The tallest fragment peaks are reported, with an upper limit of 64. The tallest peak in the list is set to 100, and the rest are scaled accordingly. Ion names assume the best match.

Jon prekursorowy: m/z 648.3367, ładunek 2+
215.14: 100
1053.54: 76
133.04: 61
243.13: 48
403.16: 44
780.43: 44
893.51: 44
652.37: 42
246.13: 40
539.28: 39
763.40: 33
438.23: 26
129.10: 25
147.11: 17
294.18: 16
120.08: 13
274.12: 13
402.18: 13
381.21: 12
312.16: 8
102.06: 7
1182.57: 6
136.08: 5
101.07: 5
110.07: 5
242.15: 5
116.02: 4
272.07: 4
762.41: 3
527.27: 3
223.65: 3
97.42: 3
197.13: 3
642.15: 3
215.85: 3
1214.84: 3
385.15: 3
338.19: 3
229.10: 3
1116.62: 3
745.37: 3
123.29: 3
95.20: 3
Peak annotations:
  147.11 y1 +K
  294.18 y2 +F
  381.21 y3 +S
  438.23 y4 +G
  539.28 y5 +T
  652.37 y6 +L
  780.43 y7 +Q
  893.51 y8 +L
  1053.54 y9 +C[Carbamidomethyl]
  527.27 y9++
  1182.57 y10 +E
  243.13 b2 +LE
  403.16 b3 +C[Carbamidomethyl]
  129.10 y1-H2O
  762.41 y7-H2O
  763.40 y7-NH3
  385.15 b3-H2O
  215.14 a2
  242.15 internal-LQ
  246.13 internal-C[Carbamidomethyl]L-CO
  274.12 internal-C[Carbamidomethyl]L
  402.18 internal-C[Carbamidomethyl]LQ
  101.07 Imm-Q
  102.06 Imm-E
  120.08 Imm-F
  133.04 Imm-C(cam)
Matches: {"LEC[Carbamidomethyl]LQLTGSFK": "very strong, 99%"}
Chemical formula: C57H94N14O18S
Intensity explained: 92%
Cleavages seen: 10 of 10
Source protein: threonine ammonia-lyase (ilvA, A0A060HEX9)
Precursor neutral mass: 1294.659 Da

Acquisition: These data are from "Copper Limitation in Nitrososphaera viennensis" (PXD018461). In terms of species, the sample is from Nitrososphaera viennensis EN76. Digestion was done with trypsin. Measurements were performed with Q Exactive Plus as the instrument. Multiply charged fragments may be listed at their singly charged m/z, since the data were charge-deconvoluted.